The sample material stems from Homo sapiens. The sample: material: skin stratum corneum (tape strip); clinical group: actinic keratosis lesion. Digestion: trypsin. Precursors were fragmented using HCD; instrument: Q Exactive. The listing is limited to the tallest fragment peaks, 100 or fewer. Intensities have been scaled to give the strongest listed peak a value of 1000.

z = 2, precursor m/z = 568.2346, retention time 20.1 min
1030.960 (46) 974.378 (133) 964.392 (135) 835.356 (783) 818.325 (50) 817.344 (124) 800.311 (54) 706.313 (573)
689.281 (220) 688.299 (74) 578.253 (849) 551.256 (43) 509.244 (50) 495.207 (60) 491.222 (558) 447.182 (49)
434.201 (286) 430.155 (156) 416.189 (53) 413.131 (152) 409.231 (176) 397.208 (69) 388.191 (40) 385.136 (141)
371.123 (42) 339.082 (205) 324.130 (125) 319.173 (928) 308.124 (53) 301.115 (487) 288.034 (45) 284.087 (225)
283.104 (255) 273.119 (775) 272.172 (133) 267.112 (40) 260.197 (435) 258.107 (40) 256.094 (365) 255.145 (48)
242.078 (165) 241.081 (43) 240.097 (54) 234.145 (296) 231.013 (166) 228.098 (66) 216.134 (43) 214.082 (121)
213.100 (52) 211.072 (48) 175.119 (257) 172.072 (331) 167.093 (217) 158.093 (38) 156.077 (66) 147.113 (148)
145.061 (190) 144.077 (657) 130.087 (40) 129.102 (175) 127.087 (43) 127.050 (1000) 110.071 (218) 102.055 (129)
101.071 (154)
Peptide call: [Carbamidomethyl]-NEEQSGDGSR, probability 0.85; another sequence or form, probability 0.15
Molecular formula: C41H66N16O22; Mass error: +0.8 ppm; Cleavages seen: 8 of 9; Taxon: Homo sapiens; Measured neutral mass: 1134.455 Da; Order taken from the database: G8-S9
What each peak is:
mz,ion
175.12,y1
319.17,y3
434.20,y4
491.22,y5
578.25,y6
706.31,y7
835.36,y8
964.39,y9
172.07,b1
301.12,b2
430.16,b3
158.09,y1-17
416.19,y4-18
688.30,y7-18
689.28,y7-17
817.34,y8-18
818.33,y8-17
283.10,b2-18
284.09,b2-17
413.13,b3-17
144.08,a1
273.12,a2
127.05,int(SG-18)
145.06,int(SG)
240.10,int(EQ-18)
258.11,int(EQ)
101.07,Imm-Q
102.06,Imm-E